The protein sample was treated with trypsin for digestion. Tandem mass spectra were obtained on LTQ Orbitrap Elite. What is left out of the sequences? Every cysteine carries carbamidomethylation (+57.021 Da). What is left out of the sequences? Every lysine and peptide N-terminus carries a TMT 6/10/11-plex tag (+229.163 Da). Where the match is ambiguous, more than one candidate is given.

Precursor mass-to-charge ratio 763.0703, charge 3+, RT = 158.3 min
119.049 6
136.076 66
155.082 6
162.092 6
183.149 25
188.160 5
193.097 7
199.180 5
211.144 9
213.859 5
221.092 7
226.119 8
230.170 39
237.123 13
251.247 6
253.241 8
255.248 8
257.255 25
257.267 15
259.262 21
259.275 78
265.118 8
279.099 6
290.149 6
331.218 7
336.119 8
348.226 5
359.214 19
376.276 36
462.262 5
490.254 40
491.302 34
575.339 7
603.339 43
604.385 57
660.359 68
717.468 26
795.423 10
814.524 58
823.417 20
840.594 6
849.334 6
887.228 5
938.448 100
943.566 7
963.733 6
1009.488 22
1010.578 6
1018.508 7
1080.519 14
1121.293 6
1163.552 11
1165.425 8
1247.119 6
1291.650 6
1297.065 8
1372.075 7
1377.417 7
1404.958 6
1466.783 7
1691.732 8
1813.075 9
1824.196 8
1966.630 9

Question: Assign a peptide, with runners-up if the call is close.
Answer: EMIGYDAATYEPLLDK
Certainty: 99%
Close rivals: none close

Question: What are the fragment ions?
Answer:
ion	m/z
b6	938.448
b4	660.359
Imm-Y	136.076
y5	814.524
y3	604.385
b3	603.339
b2	490.254
intact tag	230.170
y1	376.276
y2	491.302
y4	717.468
int PL-CO	183.149
b7	1009.488
b5	823.417
b1	359.214
b8	1080.519
int TY-CO	237.123
b9-H2O	1163.552
a5	795.423
int PL	211.144
int TY	265.118
int GYD	336.119
a1	331.218
y6	943.566
a3	575.339
int GY-CO	193.097
int GY	221.092
int YD	279.099
a2	462.262

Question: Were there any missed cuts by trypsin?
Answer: None present.

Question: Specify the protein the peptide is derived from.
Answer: Collagen, type VI, alpha (MGAL_10B062015, A0A8B6DPQ7), residues 100 to 115 (not unique: other genes encoding it, 1).